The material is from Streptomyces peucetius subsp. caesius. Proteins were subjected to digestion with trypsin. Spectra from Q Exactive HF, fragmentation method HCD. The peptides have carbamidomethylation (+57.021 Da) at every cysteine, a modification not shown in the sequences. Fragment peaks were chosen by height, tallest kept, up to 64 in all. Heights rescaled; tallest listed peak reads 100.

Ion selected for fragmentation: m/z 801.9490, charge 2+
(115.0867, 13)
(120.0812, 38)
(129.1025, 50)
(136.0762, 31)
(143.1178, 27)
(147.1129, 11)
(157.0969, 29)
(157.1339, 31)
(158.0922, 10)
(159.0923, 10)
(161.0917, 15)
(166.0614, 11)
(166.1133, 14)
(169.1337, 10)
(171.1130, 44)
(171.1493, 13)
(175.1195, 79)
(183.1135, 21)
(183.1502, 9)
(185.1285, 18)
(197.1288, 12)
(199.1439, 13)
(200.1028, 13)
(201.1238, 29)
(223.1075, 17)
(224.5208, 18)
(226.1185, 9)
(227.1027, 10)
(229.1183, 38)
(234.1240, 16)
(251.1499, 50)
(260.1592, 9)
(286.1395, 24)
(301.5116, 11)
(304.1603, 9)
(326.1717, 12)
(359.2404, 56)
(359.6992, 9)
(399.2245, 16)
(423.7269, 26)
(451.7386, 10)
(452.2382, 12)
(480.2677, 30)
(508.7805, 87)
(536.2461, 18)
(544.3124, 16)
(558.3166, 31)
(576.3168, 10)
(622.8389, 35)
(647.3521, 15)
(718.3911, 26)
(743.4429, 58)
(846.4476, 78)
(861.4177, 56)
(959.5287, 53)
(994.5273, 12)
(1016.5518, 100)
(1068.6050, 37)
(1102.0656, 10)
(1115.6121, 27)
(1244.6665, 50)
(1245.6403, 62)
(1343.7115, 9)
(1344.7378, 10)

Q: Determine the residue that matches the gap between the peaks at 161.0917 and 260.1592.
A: The residue mass of valine (V) is 99.0684, which matches the gap of 99.0675.

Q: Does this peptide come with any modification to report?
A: No, none to report.

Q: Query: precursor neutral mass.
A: It comes to 1601.883 Da, via (m/z − 1.00728) × 2.

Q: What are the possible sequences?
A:
- LHPEVAAQLGVEVVAA: 99%

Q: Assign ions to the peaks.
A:
| m/z | ion |
|---|---|
| 161.09 | y2 +AA |
| 260.16 | y3 +V |
| 251.15 | b2 +LH |
| 576.32 | b5 +PEV |
| 647.35 | b6 +A |
| 718.39 | b7 +A |
| 846.45 | b8 +Q |
| 423.73 | b8^2+ |
| 959.53 | b9 +L |
| 480.27 | b9^2+ |
| 1016.55 | b10 +G |
| 508.78 | b10^2+ |
| 1115.61 | b11 +V |
| 558.32 | b11^2+ |
| 1244.67 | b12 +E |
| 622.84 | b12^2+ |
| 1343.71 | b13 +V |
| 286.14 | internal-GVE |
| 326.17 | internal-PEV |
| 399.22 | internal-LGVE |